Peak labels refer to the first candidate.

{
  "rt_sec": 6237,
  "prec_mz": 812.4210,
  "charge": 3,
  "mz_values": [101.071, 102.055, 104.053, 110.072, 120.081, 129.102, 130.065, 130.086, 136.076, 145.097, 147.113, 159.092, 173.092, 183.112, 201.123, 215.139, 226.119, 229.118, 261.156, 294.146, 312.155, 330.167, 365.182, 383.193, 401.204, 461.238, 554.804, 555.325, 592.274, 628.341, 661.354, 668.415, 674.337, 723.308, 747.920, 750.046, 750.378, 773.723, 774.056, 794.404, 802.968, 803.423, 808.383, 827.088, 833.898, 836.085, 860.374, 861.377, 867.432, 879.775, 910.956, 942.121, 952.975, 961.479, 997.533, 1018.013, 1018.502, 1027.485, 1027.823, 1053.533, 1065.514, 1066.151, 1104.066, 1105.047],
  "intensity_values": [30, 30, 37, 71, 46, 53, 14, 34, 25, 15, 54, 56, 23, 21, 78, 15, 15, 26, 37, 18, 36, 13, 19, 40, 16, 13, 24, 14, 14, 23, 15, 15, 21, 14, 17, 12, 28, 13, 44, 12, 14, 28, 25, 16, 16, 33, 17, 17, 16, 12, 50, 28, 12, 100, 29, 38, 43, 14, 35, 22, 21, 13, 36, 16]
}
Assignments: 101.07 is immonium Q, 102.06 is a1, 104.05 is immonium M, 129.10 is y1-H2O, 130.09 is y1-NH3, 145.10 is int(TA-CO), 147.11 is y1, 173.09 is int(TA), 201.12 is a2, 215.14 is int(LT), 229.12 is b2, 261.16 is y2, 312.16 is b3-H2O, 330.17 is b3, 383.19 is b4-H2O, 401.20 is b4, 661.35 is y6, 794.40 is y14-H2O(2+), 867.43 is y15(2+), 910.96 is y16(2+), 952.98 is y17-NH3(2+), 961.48 is b9, 1018.01 is y18(2+), 1053.53 is y19(2+), 1104.07 is y20(2+)
Best candidate: EVTALTSQMDMLRAQVSALENK
ID confidence: probable, 90%
Mods: none | Elemental formula: C101H175N29O36S2 | Calculated monoisotopic mass: 2434.2196 Da | Share of listed intensity explained: 48% | Bonds covered: 9 of 21 | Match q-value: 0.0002 | Neutral mass: 2434.241 Da | Order not fixed by the main ion series: E1-V2, L5-T6, Q8-M9, D10-V16, S17-E20

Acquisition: Sample from Mus musculus. Conditions of this sample: strain: C57BL/10J; extract: SDS lysate, MED FASP LysC and trypsin digest. Digestion was done with trypsin. MS instrument: Q Exactive HF | fragmentation: HCD.